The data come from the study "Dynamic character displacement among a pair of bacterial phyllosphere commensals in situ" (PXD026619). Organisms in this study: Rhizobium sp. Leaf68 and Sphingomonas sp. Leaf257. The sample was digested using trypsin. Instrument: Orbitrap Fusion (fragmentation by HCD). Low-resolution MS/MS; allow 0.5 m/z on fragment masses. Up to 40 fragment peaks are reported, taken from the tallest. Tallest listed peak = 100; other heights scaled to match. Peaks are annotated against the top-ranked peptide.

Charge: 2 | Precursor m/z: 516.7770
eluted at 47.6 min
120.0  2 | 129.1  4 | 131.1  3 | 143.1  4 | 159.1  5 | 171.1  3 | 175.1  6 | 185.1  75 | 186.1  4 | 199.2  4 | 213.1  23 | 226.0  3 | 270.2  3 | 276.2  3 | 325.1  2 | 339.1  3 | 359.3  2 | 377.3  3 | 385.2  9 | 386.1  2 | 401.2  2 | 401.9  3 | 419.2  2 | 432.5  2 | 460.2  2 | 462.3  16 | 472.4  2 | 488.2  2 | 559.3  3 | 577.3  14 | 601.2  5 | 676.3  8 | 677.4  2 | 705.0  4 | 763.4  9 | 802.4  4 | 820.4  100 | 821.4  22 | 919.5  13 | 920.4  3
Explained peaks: {"W immonium": 159.1, "y1": 175.1, "a2": 185.1, "b2": 213.1, "b3": 270.2, "y2": 276.2, "b4-H2O": 339.1, "y3": 462.3, "y4-H2O": 559.3, "y4": 577.3, "y5": 676.3, "y5 M+1": 677.4, "y6": 763.4, "y7-H2O": 802.4, "y7": 820.4, "y7 M+1": 821.4, "y8": 919.5, "y8 M+1": 920.4}
Peptide candidates:
1) IVGSVDWTR (0.99)
Formula: C46H73N13O14 | Monoisotopic mass: 1031.5400 Da | Precursor error: -0.5 ppm | Source protein: TonB-dependent receptor (N4G62_01805, A0ABU5LLF3) | Location: 707-715 | Order taken from the database: none